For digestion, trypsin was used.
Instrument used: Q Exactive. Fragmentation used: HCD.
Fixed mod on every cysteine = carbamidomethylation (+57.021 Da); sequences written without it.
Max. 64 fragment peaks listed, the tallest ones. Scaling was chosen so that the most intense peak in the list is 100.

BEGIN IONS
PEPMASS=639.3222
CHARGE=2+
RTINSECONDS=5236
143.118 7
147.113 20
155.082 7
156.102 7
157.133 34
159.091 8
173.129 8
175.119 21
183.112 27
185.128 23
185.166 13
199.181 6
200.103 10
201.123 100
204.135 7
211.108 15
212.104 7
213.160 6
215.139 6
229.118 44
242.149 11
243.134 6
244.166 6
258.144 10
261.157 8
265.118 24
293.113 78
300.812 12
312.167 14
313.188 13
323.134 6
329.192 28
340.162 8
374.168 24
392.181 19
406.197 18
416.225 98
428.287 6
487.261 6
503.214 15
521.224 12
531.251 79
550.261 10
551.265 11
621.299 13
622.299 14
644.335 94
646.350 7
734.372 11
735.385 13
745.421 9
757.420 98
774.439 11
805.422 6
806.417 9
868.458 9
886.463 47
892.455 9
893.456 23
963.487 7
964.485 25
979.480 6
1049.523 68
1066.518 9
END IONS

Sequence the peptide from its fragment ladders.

Precursor: m/z 639.3222; charge: 2+; neutral mass: 1276.630 Da.

The y-ion series, read from the C-terminus, with a start of 19.018 (water plus a proton):
y1 175.119: +156.101 = R
y3 329.192: +154.073 = possibly G + P
y4 416.225: +87.033 = S
y5 531.251: +115.026 = D
y6 644.335: +113.084 = L/I
y7 757.420: +113.085 = L/I
y8 886.463: +129.043 = E
y9 1049.523: +163.060 = Y
The gap from the last y ion to the whole peptide (MH+) is 228.11, which corresponds to possibly D + L/I, or E + V

The b ions, taken from the N-terminus, build up from a proton (1.007):
b2 229.118: +228.111 = possibly D + L/I, or E + V, or M + P
b3 392.181: +163.063 = Y
b4 521.224: +129.043 = E

Combined: <gap 228.111>YELLDS<gap 154.073>R. These steps give only the mass of each gap. Any L could be I.

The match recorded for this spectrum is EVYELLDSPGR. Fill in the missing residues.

228.111: EV, 228.111 by calculation
154.073: PG, 154.074 by calculation
The peptide's calculated mass is 1276.630 Da.

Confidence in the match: 0.99
What each peak is: 155.082 is PG internal | 175.119 is y1 | 201.123 is a2 | 211.108 is b2-H2O | 215.139 is EL-CO internal | 229.118 is b2 | 243.134 is EL internal | 265.118 is YE-CO internal | 293.113 is YE internal | 312.167 is y3-NH3 | 329.192 is y3 | 374.168 is b3-H2O | 392.181 is b3 | 406.197 is YEL internal | 416.225 is y4 | 503.214 is b4-H2O | 521.224 is b4 | 531.251 is y5 | 644.335 is y6 | 757.420 is y7 | 868.458 is y8-H2O | 886.463 is y8 | 1049.523 is y9